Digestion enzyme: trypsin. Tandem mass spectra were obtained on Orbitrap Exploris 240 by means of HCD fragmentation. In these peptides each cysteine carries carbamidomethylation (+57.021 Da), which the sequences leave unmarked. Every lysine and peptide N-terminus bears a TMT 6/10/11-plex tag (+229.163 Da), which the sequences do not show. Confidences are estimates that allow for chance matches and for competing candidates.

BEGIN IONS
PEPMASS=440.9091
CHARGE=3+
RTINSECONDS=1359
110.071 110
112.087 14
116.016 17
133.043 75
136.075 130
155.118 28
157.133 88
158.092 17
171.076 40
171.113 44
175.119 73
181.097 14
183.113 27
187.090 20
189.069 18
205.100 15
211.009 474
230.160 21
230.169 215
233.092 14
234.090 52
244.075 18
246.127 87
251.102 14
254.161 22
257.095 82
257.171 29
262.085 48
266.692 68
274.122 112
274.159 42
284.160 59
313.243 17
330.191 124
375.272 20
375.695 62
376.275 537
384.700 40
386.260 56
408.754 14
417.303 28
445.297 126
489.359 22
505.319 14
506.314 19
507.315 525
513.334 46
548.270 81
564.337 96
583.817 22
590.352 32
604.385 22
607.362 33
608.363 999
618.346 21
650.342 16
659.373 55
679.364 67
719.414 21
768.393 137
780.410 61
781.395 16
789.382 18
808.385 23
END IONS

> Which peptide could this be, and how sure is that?
TCGPYHK
Certainty: high
Not ruled out: none

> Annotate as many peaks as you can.
imm H	110.071
imm C(cam)	133.043
imm Y	136.075
cleaved tag	230.169
y2++	257.171
y3-NH3++	330.191
y1+	376.275
y2+	513.334
b3+	548.270
y3-NH3+	659.373
b5+	808.385

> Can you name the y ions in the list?
y1 and y2.

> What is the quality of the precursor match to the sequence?
Expected m/z 440.9093; deviation -0.5 ppm.

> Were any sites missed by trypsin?
No site was missed.

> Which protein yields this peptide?
Large ribosomal subunit protein mL38 (Mrpl38, Q8K2M0), residues 142 to 148.